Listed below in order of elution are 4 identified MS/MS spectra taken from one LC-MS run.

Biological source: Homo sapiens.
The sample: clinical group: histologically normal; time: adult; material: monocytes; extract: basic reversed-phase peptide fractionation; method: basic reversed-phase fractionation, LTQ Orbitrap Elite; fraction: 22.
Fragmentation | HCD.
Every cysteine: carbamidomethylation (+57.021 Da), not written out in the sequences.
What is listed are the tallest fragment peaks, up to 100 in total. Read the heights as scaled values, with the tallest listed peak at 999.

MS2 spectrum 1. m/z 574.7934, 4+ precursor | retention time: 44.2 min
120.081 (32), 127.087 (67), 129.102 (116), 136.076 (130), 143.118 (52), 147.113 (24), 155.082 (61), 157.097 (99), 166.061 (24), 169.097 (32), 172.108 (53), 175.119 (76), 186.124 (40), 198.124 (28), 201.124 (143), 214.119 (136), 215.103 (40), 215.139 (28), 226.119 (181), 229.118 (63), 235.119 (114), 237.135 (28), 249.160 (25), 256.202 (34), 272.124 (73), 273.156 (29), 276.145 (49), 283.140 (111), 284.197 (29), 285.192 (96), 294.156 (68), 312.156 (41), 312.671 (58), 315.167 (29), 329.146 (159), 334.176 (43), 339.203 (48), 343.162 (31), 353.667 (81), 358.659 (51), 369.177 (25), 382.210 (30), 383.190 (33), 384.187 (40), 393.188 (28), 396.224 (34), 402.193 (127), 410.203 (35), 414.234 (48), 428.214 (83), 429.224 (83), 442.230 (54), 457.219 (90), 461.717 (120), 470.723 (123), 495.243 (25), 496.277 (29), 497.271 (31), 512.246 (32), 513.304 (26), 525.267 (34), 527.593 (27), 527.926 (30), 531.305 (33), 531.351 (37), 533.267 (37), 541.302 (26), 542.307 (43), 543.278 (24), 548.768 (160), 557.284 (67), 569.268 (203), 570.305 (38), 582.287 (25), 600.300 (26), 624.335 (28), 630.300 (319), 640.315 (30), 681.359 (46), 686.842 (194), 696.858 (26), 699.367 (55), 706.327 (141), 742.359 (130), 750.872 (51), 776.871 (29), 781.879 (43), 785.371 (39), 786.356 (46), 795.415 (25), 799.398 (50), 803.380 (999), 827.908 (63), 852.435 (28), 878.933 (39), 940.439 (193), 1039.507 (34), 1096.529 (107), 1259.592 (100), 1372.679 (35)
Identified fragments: 175.119 y(1), 512.246 y(4), 569.268 y(5), 706.327 y(6), 353.667 y(6)^2+, 803.380 y(7), 402.193 y(7)^2+, 940.439 y(8), 470.723 y(8)^2+, 1039.507 y(9), 1096.529 y(10), 548.768 y(10)^2+, 1259.592 y(11), 630.300 y(11)^2+, 1372.679 y(12), 686.842 y(12)^2+, 750.872 y(13)^2+, 799.398 y(14)^2+, 533.267 y(14)^3+, 827.908 y(15)^2+, 157.097 b(2), 214.119 b(3), 428.214 b(5), 541.302 b(6), 699.367 b(8), 785.371 y(7)-H2O, 786.356 y(7)-NH3, 393.188 y(7)-H2O^2+, 461.717 y(8)-H2O^2+, 742.359 y(13)-NH3^2+, 410.203 b(5)-H2O, 624.335 b(7)-H2O, 681.359 b(8)-H2O, 129.102 a(2), 186.124 a(3), 513.304 a(6), 127.087 internal-GP-CO, 155.082 internal-GP, 198.124 internal-PQ-CO, 201.124 internal-DL-CO, 215.103 internal-VD, 215.139 internal-LT, 226.119 internal-PQ, 229.118 internal-DL, 235.119 internal-HP, 237.135 internal-VH, 272.124 internal-GVD, 283.140 internal-GPQ, 294.156 internal-GVH, 329.146 internal-GGVD, 334.176 internal-LYG, 339.203 internal-PQL, 384.187 internal-TGPQ, 396.224 internal-GPQL, 457.219 internal-YGVH, 136.076 imm(Y)
Matches:
1) VGGVDLTGPQLYGVHPHGSYSR, 99%
Monoisotopic mass: 2295.1396 Da
Error: +2.1 ppm

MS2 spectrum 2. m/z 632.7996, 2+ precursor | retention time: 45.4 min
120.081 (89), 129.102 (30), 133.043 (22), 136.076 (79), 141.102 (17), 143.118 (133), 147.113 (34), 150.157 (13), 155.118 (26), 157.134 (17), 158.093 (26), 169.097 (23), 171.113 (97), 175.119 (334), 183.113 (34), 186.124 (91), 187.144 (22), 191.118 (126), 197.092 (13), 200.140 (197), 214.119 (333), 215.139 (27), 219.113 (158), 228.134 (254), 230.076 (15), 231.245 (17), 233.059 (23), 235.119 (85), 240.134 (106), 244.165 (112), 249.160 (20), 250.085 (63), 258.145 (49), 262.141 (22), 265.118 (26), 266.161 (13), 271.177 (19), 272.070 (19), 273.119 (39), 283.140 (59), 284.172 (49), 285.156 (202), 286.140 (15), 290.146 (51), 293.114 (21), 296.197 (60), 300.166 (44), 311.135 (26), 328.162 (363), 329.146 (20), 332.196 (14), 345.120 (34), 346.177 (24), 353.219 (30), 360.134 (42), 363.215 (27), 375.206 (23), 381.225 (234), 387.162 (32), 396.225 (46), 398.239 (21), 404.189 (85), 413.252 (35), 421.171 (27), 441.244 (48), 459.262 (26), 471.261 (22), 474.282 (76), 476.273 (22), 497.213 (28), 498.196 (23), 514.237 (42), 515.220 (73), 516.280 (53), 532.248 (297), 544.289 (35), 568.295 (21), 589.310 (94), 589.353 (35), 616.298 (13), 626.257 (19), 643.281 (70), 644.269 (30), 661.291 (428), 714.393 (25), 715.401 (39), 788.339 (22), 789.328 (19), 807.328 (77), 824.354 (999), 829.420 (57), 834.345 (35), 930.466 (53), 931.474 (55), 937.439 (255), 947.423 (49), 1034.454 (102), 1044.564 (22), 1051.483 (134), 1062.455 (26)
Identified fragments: 175.119 y(1), 290.146 y(2), 404.189 y(3), 532.248 y(4), 661.291 y(5), 824.354 y(6), 937.439 y(7), 1051.483 y(8), 214.119 b(2), 328.162 b(3), 441.244 b(4), 158.093 y(1)-NH3, 273.119 y(2)-NH3, 387.162 y(3)-NH3, 514.237 y(4)-H2O, 515.220 y(4)-NH3, 643.281 y(5)-H2O, 644.269 y(5)-NH3, 807.328 y(6)-NH3, 1034.454 y(8)-NH3, 311.135 b(3)-NH3, 186.124 a(2), 300.166 a(3), 413.252 a(4), 200.140 internal-LN-CO, 228.134 internal-LN, 230.076 internal-ND, 265.118 internal-YE-CO, 293.114 internal-YE, 421.171 internal-YEQ, 136.076 imm(Y)
Matches:
1) (+43.01)-GLNIYEQNDR, 99%
Monoisotopic mass: 1263.5844 Da
Error: +0.2 ppm

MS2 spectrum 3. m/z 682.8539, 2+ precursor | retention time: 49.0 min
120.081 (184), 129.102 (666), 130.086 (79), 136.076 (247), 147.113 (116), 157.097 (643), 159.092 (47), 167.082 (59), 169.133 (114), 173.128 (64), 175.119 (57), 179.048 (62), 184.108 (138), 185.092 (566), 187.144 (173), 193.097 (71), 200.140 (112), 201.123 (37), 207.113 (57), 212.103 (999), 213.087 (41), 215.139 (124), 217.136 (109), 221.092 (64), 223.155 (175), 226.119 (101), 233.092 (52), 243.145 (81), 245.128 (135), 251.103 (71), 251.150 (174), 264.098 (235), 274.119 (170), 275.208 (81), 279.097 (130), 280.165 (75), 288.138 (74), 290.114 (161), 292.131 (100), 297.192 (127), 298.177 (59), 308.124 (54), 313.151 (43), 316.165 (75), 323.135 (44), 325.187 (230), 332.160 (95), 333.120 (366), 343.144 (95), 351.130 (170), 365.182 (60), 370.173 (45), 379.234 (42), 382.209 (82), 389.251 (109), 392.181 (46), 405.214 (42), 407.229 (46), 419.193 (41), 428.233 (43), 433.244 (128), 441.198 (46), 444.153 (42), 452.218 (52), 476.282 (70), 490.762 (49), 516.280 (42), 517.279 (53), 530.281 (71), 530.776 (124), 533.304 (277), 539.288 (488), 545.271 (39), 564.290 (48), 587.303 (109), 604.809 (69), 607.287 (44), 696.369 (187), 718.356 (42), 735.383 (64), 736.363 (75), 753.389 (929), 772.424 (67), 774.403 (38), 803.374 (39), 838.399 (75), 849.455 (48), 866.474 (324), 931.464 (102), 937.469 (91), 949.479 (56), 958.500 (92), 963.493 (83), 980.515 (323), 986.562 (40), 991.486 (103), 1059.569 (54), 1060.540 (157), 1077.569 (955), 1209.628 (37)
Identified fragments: 147.113 y(1), 275.208 y(2), 389.251 y(3), 476.282 y(4), 533.304 y(5), 696.369 y(6), 753.389 y(7), 866.474 y(8), 980.515 y(9), 490.762 y(9)^2+, 1077.569 y(10), 539.288 y(10)^2+, 604.809 y(11)^2+, 157.097 b(1), 288.138 b(2), 130.086 y(1)-NH3, 516.280 y(5)-NH3, 735.383 y(7)-H2O, 736.363 y(7)-NH3, 963.493 y(9)-NH3, 1060.540 y(10)-NH3, 530.281 y(10)-H2O^2+, 530.776 y(10)-NH3^2+, 129.102 a(1), 184.108 internal-PN-CO, 193.097 internal-GY-CO, 212.103 internal-PN, 221.092 internal-GY, 243.145 internal-NK, 290.114 internal-YGS-H2O, 308.124 internal-YGS, 325.187 internal-PNI, 343.144 internal-MPN, 382.209 internal-PNIG, 545.271 internal-PNIGY, 136.076 imm(Y)
Matches:
1) (+43.01)-LMPNIGYGSNKK, 99%
Monoisotopic mass: 1363.6918 Da
Error: +1.0 ppm

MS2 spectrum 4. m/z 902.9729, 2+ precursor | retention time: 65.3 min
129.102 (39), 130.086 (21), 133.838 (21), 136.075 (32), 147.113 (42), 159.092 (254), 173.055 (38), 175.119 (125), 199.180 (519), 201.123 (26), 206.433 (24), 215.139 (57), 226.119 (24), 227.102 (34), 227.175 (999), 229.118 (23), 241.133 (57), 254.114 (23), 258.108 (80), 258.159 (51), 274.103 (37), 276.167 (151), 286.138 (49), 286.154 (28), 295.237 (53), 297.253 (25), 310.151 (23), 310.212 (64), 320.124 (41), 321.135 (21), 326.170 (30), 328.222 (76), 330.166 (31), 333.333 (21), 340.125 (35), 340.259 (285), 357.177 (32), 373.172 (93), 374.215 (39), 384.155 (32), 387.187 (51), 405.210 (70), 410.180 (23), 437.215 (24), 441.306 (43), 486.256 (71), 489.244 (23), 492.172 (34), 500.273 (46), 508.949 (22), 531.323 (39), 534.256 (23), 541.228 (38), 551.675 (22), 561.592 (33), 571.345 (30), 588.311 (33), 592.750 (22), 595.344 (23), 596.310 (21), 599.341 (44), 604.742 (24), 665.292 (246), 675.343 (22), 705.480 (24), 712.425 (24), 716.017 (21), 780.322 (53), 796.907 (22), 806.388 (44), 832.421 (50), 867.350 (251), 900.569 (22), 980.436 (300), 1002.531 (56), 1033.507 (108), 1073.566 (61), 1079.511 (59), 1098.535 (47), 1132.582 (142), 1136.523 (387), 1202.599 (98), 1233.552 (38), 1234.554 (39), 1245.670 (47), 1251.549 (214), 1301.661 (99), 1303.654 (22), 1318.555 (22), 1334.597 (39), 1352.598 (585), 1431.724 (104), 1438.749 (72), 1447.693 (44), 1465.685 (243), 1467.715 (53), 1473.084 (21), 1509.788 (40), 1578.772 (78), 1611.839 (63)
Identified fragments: 175.119 y(1), 276.167 y(2), 405.210 y(3), 534.256 y(4), 665.292 y(5), 780.322 y(6), 867.350 y(7), 980.436 y(8), 1079.511 y(9), 1136.523 y(10), 1251.549 y(11), 1352.598 y(12), 1465.685 y(13), 1578.772 y(14), 227.175 b(2), 340.259 b(3), 258.159 y(2)-H2O, 1233.552 y(11)-H2O, 1334.597 y(12)-H2O, 199.180 a(2), 173.055 internal-DG, 201.123 internal-IS, 215.139 internal-IT, 274.103 internal-TDG, 310.212 internal-IIT-H2O, 328.222 internal-IIT, 330.166 internal-ITD, 373.172 internal-TDGV, 387.187 internal-ITDG, 441.306 internal-LIIT, 1234.554 y(11)-H2O iso1
Matches:
1) LLIITDGVISDMEETR, 99%
Monoisotopic mass: 1803.9288 Da
Error: +1.3 ppm